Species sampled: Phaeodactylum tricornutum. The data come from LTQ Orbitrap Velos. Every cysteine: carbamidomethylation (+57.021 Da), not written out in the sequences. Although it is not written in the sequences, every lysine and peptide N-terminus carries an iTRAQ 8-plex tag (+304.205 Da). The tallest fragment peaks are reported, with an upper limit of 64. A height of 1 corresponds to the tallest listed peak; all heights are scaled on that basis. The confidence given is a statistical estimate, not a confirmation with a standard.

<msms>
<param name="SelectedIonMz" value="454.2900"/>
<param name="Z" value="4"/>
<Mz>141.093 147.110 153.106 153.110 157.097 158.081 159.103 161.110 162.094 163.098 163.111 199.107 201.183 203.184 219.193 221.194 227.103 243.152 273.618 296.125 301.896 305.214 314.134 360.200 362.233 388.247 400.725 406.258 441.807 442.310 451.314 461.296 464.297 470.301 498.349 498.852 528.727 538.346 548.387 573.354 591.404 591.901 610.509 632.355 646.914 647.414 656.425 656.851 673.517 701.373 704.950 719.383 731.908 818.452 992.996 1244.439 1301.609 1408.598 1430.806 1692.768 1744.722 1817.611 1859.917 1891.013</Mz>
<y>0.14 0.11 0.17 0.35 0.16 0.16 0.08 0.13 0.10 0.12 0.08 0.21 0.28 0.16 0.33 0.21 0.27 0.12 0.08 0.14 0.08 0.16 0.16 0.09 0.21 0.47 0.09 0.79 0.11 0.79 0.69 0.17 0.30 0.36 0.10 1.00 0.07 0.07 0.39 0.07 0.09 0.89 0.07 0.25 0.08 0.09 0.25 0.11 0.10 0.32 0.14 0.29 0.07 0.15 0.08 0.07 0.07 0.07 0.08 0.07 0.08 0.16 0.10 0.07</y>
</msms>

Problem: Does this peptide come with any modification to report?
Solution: No.

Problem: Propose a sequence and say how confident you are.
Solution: TPESVLKK
ID confidence: 99%
Alternatives: none

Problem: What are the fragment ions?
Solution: 451.314 y1, 442.310 y2^2, 498.852 y3^2, 548.387 y4^2, 591.901 y5^2, 656.425 y6^2, 704.950 y7^2, 470.301 y7^3, 406.258 b1, 632.355 b3, 719.383 b4, 818.452 b5, 647.414 y6-H2O^2, 701.373 b4-H2O, 199.107 int(PE-CO), 227.103 int(PE), 296.125 int(PES-H2O), 314.134 int(PES), 305.214 tag ion

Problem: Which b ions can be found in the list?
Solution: b1, b3, b4 and b5.